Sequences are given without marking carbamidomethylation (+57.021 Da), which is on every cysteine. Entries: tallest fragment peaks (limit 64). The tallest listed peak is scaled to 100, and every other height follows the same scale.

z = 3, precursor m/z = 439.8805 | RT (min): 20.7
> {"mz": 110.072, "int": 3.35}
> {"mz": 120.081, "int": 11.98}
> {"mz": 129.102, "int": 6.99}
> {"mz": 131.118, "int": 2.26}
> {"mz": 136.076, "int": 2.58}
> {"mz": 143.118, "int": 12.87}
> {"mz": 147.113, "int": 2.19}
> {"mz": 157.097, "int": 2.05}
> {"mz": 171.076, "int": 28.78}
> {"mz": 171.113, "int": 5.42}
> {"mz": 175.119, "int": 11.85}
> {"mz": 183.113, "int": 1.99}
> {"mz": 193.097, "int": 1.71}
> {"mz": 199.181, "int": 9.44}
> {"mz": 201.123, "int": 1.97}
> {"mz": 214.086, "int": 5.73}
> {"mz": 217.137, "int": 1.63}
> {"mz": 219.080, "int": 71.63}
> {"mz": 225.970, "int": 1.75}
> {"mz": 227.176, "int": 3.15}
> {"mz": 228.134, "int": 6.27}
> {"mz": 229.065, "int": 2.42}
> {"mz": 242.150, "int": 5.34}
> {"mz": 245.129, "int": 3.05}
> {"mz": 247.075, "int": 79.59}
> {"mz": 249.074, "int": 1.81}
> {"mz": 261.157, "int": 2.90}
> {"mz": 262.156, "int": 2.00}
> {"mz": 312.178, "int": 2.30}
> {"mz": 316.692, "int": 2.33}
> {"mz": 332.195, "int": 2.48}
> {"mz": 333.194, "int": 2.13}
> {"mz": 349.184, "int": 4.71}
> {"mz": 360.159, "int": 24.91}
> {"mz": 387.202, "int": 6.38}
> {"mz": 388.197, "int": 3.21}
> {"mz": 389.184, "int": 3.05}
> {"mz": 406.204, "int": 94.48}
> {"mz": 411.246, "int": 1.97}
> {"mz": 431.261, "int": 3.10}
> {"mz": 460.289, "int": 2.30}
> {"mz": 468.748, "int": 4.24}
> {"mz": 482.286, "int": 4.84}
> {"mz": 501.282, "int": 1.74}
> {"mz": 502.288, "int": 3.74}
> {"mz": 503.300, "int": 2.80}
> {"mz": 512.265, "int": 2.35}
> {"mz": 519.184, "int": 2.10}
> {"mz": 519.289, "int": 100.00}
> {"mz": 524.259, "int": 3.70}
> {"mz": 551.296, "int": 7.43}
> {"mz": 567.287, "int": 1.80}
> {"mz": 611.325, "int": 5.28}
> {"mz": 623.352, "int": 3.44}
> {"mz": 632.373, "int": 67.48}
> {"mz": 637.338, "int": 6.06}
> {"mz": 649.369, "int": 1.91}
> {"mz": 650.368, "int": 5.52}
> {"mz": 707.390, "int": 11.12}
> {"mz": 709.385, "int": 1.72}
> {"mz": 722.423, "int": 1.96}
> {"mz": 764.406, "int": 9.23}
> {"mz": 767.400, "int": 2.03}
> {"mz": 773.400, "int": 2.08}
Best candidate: FM[Oxidation]SPDIEAVHR (confidence 90%)
PTMs: oxidation on M2
Elemental formula: C57H88N16O18S
Calculated mass: 1316.6183 Da
Mass error: +1.0 ppm
Intensity explained: 8%
Backbone bonds with an ion: 7 of 10
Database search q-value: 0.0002
Peaks accounted for: 110.07: imm H, 120.08: imm F, 175.12: y1, 312.18: y2, 411.25: y3, 468.75: y8²⁺, 482.29: y4, 512.27: y9²⁺, 611.33: y5, 707.39: y6-NH3

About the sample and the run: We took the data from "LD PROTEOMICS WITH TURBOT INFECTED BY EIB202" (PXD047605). The sample was prepared from Scophthalmus maximus. Sample details: material: liver lipid droplets; time: 48 hours post-injection; treatment: PBS injection (control). The sample was digested using trypsin. The fragmentation method was HCD, and the measurements were made on Q Exactive HF.